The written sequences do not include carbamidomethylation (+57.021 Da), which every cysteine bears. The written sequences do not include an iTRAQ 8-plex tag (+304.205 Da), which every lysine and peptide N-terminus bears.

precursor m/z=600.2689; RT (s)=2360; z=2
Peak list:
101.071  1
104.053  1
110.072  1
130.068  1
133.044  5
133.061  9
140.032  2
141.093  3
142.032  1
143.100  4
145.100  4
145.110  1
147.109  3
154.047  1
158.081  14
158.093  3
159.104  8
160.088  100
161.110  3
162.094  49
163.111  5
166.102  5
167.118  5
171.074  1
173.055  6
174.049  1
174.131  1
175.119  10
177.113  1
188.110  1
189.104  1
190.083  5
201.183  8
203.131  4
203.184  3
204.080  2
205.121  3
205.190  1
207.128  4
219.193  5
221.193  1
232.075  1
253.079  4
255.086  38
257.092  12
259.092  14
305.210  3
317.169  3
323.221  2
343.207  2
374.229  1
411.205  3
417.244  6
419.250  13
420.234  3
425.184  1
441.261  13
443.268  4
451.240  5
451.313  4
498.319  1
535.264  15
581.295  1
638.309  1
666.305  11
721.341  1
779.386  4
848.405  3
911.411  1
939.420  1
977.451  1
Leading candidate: DDMLCAGN [more likely than not, 80%]
Neutral mass: 1198.523 Da
Matched peaks:
immonium M	104.053
immonium C(cam)	133.044
y1	133.061
y2-NH3	173.055
y2	190.083
intact tag	305.210
b1	420.234
b2	535.264
a3	638.309
b3	666.305
b4	779.386
b5	939.420

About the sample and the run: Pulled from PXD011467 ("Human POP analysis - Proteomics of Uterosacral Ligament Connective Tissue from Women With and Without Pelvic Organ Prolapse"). In terms of species, the sample is from Homo sapiens. Conditions of this sample: material: uterosacral ligament connective tissue. The protease here was trypsin. Which instrument? Q Exactive.